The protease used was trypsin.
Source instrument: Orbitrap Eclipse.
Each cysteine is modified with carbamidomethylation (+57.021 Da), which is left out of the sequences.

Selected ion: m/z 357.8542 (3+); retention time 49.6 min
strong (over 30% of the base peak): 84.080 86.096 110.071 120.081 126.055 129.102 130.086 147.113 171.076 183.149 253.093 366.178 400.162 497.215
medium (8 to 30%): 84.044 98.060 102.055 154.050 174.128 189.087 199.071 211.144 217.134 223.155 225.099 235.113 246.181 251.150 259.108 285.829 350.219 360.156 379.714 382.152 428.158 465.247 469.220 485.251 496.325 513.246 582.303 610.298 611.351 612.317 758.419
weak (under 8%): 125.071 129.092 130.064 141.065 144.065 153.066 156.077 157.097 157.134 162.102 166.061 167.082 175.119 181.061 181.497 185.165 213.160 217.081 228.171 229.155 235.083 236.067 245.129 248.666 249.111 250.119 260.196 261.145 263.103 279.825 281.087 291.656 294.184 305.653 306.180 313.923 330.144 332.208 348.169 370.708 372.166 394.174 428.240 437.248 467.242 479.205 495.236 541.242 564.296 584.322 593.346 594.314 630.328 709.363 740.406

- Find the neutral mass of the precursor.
  1070.541 Da, obtained as 3 × (m/z − 1.00728).

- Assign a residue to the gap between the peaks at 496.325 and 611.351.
  A residue mass of 115.027, that of aspartate (D), matches the observed gap of 115.026.

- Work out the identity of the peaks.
  y1 +K (147.113); y2 +V (246.181); y4 +HL (496.325); y4++ (248.666); y5 +D (611.351); y5++ (306.180); y6 +F (758.419); y6++ (379.714); y7++ +P (428.240); y7+++ (285.829); b2 +ES (217.081); y1-H2O (129.102); y1-NH3 (130.086); y2-H2O (228.171); y2-NH3 (229.155); y5-H2O (593.346); y6-H2O (740.406); y6-H2O++ (370.708); b2-H2O (199.071); a1 (102.055); a2 (189.087); int(HLV) (350.219); int(PFD) (360.156); int(DHL) (366.178); int(FDH) (400.162); int(DHLV) (465.247); int(PFDH) (497.215); int(FDHL) (513.246); int(PFDHL) (610.298); int(PFDHLV) (709.363); imm. E-H2O (84.044); imm. K-NH3 (84.080); imm. L/I (86.096); imm. H (110.071); imm. F (120.081)

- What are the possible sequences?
  ESPFDHLVK
P(correct): 99%